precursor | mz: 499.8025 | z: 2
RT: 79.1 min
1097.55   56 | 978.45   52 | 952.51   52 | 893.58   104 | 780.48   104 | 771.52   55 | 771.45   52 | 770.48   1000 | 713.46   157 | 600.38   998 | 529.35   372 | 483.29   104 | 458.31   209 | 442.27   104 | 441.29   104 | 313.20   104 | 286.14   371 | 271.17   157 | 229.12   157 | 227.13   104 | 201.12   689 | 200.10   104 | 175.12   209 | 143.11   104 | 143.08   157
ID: DIGLAAGLLR
P(correct): 0.99
Alternative assignments: none close
Molecular formula: C44H79N13O13
Error: -1.6 ppm
Explained intensity: 82%
Bonds covered: 6 of 9
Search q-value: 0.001
Ions assigned:
ion	m/z
y1 +R	175.12
y4 +GLL	458.31
y5 +A	529.35
y6 +A	600.38
y7 +L	713.46
y8 +G	770.48
b2 +DI	229.12
b3 +G	286.14
y2-NH3	271.17
y4-NH3	441.29
a2	201.12
internal-AA	143.08
internal-AAG	200.10

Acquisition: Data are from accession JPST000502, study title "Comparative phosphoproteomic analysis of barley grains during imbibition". Sample details: organism: Hordeum vulgare; strain: Golden Promise; material: embryo; extract: phosphopeptide enrichment (HAMMOC, titania). Protein cleavage by trypsin. MS/MS acquired on TripleTOF 5600.